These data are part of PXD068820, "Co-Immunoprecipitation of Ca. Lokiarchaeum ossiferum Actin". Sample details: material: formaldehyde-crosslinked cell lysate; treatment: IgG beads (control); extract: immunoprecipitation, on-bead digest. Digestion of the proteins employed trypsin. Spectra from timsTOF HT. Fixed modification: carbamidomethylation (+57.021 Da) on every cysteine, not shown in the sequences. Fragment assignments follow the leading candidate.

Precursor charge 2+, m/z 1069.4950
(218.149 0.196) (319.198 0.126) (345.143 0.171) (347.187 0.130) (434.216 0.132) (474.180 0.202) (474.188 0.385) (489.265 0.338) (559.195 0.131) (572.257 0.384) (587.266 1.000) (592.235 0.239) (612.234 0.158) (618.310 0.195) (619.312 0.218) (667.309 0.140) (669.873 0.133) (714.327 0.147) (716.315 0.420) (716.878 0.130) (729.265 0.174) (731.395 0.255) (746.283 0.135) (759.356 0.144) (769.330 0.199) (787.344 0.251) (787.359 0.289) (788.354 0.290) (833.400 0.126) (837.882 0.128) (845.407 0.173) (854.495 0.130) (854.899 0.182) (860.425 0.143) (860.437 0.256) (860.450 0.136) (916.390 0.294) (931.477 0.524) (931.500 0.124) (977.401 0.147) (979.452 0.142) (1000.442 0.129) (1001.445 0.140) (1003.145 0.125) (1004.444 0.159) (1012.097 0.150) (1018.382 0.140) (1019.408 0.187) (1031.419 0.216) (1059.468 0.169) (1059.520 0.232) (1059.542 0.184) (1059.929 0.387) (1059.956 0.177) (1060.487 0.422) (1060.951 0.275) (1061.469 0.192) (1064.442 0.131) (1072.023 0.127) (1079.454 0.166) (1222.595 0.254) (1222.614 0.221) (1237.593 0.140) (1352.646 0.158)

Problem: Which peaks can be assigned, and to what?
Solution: 218.149 -> y2 +AK | 347.187 -> y3 +E | 489.265 -> y5 +AA | 618.310 -> y6 +E | 731.395 -> y7 +L | 860.437 -> y8 +E | 931.477 -> y9 +A | 1059.542 -> y10 +Q | 1222.595 -> y11 +Y | 345.143 -> b3 +SQE | 474.180 -> b4 +E | 587.266 -> b5 +I | 716.315 -> b6 +E | 787.344 -> b7 +A | 916.390 -> b8 +E | 1079.454 -> b9 +Y | 667.309 -> y12-H2O++ | 769.330 -> b7-H2O | 759.356 -> a7 | 1060.487 -> precursor-H2O++

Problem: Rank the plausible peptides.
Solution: {"SQEEIEAEYQAELEAAEAK": 0.99}

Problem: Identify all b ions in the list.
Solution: b3, b4, b5, b6, b7, b8 and b9.

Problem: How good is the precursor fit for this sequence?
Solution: Expected m/z 1069.4922; deviation +2.6 ppm.

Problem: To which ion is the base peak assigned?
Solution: The peak at m/z 587.266 is the ion b5, which here means the first 5 residues (SQEEI), charge 1+.

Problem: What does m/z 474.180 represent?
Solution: That peak, m/z 474.180, is b4: the first 4 residues (SQEE), charge 1+.